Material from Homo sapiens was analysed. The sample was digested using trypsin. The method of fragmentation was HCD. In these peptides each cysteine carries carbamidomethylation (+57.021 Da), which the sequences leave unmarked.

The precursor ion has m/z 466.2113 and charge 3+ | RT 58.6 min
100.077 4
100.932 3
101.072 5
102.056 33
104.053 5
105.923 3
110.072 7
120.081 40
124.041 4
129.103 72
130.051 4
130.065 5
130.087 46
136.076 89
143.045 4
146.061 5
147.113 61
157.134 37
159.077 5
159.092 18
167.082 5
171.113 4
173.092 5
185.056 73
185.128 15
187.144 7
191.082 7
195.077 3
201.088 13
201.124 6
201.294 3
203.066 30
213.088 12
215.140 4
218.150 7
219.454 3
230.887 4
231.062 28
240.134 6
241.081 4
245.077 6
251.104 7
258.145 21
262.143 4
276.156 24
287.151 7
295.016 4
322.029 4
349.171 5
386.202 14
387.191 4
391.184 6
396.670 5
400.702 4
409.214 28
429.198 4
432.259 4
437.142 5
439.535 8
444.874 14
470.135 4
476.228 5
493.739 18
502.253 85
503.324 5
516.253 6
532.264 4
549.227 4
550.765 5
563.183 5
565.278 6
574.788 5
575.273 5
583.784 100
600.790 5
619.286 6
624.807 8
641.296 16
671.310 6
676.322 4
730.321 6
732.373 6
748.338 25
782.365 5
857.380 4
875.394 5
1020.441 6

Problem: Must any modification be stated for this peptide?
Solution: No.

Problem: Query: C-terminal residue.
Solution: K, that is, lysine.

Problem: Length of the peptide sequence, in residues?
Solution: Residues: 10.

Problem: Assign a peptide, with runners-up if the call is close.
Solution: DDYWREQQEK (confidence 99%)

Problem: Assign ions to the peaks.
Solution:
ion	m/z
imm(Q)	101.072
imm(E)	102.056
y(1)-H2O	129.103
y(1)-NH3	130.087
imm(Y)	136.076
y(1)	147.113
imm(W)	159.092
a(2)	203.066
b(2)	231.062
y(2)-H2O	258.145
y(2)	276.156
y(3)-H2O	386.202
y(3)-NH3	387.191
y(6)-NH3++	400.702
y(6)++	409.214
y(7)-NH3++	493.739
y(7)++	502.253
y(8)-NH3++	575.273
y(8)++	583.784
y(9)++	641.296